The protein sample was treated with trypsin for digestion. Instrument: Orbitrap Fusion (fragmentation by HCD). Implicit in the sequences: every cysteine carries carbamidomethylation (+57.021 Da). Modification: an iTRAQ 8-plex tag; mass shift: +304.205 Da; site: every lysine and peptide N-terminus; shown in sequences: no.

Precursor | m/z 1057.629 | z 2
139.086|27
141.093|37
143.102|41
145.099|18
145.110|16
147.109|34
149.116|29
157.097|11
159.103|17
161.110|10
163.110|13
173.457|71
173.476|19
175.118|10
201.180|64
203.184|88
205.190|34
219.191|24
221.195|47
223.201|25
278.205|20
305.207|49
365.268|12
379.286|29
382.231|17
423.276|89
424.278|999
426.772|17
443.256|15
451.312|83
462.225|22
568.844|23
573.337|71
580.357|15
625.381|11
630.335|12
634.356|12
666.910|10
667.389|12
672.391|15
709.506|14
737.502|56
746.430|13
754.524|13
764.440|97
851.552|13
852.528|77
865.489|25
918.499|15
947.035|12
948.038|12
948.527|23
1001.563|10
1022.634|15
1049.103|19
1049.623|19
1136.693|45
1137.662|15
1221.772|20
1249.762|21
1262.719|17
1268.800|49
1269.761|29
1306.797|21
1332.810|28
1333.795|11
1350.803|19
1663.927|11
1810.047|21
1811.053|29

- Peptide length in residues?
  Length: 11 residues.

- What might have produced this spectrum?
  KDGLNITPSEK [99%]

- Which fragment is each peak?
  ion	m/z
y1	451.312
y2	580.357
y3	667.389
y4	764.440
y5	865.489
y9	1262.719
b1	737.502
b2	852.528
b4	1022.634
b5	1136.693
b5²⁺	568.844
b6	1249.762
b6²⁺	625.381
b7	1350.803
b10	1663.927
y4-H2O	746.430
b7-H2O	1332.810
b7-NH3	1333.795
b7-H2O²⁺	666.910
a1	709.506
a6	1221.772
precursor-NH3²⁺	1049.103

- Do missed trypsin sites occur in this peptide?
  1, namely after K1.

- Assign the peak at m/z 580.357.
  The signal at m/z 580.357 is annotated y2: the last 2 residues (EK), charge 1+.